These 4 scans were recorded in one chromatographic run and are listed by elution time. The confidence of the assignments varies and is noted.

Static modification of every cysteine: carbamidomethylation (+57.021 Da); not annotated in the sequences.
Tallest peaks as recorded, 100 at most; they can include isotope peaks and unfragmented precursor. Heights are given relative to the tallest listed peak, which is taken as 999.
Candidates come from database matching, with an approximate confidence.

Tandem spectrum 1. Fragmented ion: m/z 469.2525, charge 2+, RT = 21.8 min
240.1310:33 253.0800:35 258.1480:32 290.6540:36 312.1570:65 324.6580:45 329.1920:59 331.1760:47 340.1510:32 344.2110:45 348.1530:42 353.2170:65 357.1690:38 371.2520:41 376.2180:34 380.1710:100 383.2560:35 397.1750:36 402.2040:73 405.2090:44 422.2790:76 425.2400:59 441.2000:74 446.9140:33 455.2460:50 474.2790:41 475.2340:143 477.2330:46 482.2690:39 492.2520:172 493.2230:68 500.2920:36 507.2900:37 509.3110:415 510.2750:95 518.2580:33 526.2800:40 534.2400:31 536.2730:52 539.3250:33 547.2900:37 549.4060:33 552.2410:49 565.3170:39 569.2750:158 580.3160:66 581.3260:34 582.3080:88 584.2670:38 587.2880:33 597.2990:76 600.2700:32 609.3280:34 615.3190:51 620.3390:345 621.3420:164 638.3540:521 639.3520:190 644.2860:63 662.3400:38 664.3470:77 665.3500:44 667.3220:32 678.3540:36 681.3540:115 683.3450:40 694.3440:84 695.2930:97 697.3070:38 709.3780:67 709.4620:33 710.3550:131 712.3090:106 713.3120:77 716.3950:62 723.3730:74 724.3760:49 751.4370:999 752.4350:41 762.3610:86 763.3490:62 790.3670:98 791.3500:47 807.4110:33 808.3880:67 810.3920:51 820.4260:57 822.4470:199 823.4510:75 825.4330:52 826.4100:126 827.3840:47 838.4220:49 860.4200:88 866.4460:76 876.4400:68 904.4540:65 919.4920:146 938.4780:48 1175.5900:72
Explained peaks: nothing assigned
Ranking: not identified

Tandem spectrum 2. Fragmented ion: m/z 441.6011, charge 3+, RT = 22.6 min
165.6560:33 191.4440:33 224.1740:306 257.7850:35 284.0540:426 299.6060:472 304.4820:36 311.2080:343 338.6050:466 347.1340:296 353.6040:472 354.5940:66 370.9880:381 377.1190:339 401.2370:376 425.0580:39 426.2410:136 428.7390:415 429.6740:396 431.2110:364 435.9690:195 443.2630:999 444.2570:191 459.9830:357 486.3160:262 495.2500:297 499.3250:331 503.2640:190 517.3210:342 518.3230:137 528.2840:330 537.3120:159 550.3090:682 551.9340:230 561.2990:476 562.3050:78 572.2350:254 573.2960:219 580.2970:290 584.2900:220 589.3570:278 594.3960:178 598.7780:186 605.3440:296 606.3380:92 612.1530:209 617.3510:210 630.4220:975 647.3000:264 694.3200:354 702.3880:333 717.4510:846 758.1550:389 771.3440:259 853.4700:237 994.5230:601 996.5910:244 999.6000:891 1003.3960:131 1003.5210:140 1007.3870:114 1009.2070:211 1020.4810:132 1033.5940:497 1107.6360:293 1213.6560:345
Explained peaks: y5+ (630.4220) | y6+ (717.4510) | y9+ (1107.6360) | b4+ (443.2630) | y4-H2O+ (499.3250) | b3-H2O+ (311.2080) | b4-NH3+ (426.2410)
Ranking:
#1 SKLNYSLELKK [0.30]
#2 another sequence or form [0.70]

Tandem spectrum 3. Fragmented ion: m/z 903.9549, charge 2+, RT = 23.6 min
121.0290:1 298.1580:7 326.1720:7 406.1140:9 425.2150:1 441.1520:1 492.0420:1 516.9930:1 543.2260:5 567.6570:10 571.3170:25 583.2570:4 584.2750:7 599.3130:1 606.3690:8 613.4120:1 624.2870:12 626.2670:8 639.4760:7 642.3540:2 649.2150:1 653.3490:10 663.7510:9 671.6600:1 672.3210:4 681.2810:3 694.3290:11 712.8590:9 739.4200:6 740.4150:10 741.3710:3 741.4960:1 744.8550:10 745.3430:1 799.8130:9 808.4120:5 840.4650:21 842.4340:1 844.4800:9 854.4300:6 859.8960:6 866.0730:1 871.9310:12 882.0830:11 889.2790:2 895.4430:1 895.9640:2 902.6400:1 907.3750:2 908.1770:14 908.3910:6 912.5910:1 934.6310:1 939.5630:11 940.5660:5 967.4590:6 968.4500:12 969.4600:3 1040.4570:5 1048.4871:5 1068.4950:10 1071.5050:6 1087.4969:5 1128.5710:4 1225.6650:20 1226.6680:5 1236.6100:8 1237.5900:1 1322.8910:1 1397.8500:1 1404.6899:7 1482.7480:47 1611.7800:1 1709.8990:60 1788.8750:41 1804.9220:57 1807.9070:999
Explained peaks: nothing assigned
Ranking: unassigned

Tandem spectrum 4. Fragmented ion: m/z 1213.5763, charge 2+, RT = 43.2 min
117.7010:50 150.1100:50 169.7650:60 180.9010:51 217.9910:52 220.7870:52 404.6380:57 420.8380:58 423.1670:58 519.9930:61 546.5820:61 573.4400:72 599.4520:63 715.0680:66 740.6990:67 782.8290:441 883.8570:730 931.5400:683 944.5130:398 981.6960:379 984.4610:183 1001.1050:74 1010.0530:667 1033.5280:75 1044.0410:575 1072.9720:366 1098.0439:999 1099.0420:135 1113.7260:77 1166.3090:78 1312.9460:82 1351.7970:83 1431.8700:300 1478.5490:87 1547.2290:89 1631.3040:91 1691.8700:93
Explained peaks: nothing assigned
Ranking: unassigned

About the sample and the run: This one is from Flavobacterium johnsoniae. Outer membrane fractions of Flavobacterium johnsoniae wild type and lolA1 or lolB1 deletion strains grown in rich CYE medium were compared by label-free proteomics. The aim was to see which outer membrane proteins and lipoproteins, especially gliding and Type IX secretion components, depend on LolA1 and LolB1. The proteins underwent trypsin digestion. Acquisition was done on timsTOF Pro.